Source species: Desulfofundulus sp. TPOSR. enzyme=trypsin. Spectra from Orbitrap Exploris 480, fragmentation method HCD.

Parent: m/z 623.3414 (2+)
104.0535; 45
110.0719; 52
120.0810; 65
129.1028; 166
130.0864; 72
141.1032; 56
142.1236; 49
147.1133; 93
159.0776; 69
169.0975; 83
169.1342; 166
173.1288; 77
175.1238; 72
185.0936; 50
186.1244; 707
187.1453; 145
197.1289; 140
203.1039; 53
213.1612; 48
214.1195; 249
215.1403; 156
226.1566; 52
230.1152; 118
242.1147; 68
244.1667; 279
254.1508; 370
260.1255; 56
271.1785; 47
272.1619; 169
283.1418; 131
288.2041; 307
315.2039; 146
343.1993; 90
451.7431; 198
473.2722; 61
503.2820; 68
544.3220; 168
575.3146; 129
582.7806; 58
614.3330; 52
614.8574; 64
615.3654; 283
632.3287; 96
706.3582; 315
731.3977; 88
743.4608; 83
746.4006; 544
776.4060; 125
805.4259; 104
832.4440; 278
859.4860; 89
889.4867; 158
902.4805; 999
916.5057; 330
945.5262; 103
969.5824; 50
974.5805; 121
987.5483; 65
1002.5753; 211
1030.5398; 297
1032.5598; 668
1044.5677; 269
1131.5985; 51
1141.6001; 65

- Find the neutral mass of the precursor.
  In daltons, 1244.668, from (m/z − 1.00728) × 2.

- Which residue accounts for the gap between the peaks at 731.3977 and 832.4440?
  That is a gap of 101.0463, so it matches threonine (T) (residue mass 101.0477).

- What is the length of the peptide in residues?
  Length: 11 residues.

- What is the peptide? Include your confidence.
  NVSITVEQLDK
Estimated confidence: firm, 99%

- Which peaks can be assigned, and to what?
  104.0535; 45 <none>
110.0719; 52 <none>
120.0810; 65 <none>
129.1028; 166 <y1-H2O>
130.0864; 72 <y1-NH3>
141.1032; 56 <none>
142.1236; 49 <none>
147.1133; 93 <y1>
159.0776; 69 <none>
169.0975; 83 <none>
169.1342; 166 <none>
173.1288; 77 <none>
175.1238; 72 <none>
185.0936; 50 <none>
186.1244; 707 <a2>
187.1453; 145 <none>
197.1289; 140 <none>
203.1039; 53 <none>
213.1612; 48 <none>
214.1195; 249 <b2>
215.1403; 156 <none>
226.1566; 52 <none>
230.1152; 118 <none>
242.1147; 68 <none>
244.1667; 279 <none>
254.1508; 370 <none>
260.1255; 56 <none>
271.1785; 47 <none>
272.1619; 169 <none>
283.1418; 131 <b3-H2O>
288.2041; 307 <none>
315.2039; 146 <none>
343.1993; 90 <none>
451.7431; 198 <none>
473.2722; 61 <y8^2+>
503.2820; 68 <y4>
544.3220; 168 <none>
575.3146; 129 <none>
582.7806; 58 <none>
614.3330; 52 <p-H2O^2+>
614.8574; 64 <none>
615.3654; 283 <none>
632.3287; 96 <y5>
706.3582; 315 <none>
731.3977; 88 <y6>
743.4608; 83 <none>
746.4006; 544 <none>
776.4060; 125 <none>
805.4259; 104 <none>
832.4440; 278 <y7>
859.4860; 89 <none>
889.4867; 158 <none>
902.4805; 999 <none>
916.5057; 330 <none>
945.5262; 103 <y8>
969.5824; 50 <none>
974.5805; 121 <none>
987.5483; 65 <none>
1002.5753; 211 <none>
1030.5398; 297 <none>
1032.5598; 668 <y9>
1044.5677; 269 <none>
1131.5985; 51 <none>
1141.6001; 65 <none>
Probably co-isolated: LTGAPVMATDLR, 2+, precursor 622.84. Ions: b2 (215.1403) | b3 (272.1619) | y2 (288.2041) | b4 (343.1993) | y5 (575.3146) | y6 (706.3582) | y7 (805.4259) | y8 (902.4805) | y10 (1030.5398)